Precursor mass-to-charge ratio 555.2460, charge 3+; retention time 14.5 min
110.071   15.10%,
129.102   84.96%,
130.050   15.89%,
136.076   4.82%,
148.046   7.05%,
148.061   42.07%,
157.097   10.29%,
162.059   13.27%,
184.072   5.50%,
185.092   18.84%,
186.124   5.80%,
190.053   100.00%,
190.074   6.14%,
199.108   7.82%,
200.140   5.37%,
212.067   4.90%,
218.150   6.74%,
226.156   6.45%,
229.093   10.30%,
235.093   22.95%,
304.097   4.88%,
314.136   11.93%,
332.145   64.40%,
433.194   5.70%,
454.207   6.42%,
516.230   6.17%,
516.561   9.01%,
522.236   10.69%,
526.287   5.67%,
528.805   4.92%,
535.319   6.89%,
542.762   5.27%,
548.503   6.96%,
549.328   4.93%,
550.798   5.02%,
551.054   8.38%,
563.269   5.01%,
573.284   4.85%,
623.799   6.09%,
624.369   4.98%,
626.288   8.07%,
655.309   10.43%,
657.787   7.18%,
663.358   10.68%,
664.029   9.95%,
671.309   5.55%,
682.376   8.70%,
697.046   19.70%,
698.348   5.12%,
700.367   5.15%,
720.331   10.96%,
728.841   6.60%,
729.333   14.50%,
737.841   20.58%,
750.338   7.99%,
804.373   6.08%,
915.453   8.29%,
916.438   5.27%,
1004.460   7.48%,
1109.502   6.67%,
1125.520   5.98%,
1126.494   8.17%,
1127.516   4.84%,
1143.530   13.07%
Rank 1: (ac)-M(ox)NNGGKAEKENTPSE [99%]
Elemental formula: C65H106N20O29S | Monoisotopic mass: 1662.7155 Da | Precursor error: +0.4 ppm | Backbone bonds with an ion: 9 of 14 | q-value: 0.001 | Neutral mass: 1662.716 Da
Annotation: 148.061 -> y1 +E, 235.093 -> y2 +S, 332.145 -> y3 +P, 433.194 -> y4 +T, 804.373 -> y7 +KEN, 1004.460 -> y9 +AE, 623.799 -> y12(2+) +GGK, 737.841 -> y14(2+) +NN, 190.053 -> b1 +(ac)-M(ox), 304.097 -> b2 +N, 130.050 -> y1-H2O, 314.136 -> y3-H2O, 728.841 -> y14-H2O(2+), 729.333 -> y14-NH3(2+), 657.787 -> b12-H2O(2+), 162.059 -> a1, 157.097 -> internal-PS-CO, 185.092 -> internal-PS, 186.124 -> internal-GK, 199.108 -> internal-TP, 200.140 -> internal-KA, 229.093 -> internal-NN

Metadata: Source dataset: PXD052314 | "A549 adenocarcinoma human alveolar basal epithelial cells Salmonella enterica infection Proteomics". The study's record names Escherichia coli and Homo sapiens. Sample conditions: strain: A549; material: cells. Take into account that no protease digestion was applied to these peptides. Measured on Orbitrap Exploris 480 (HCD).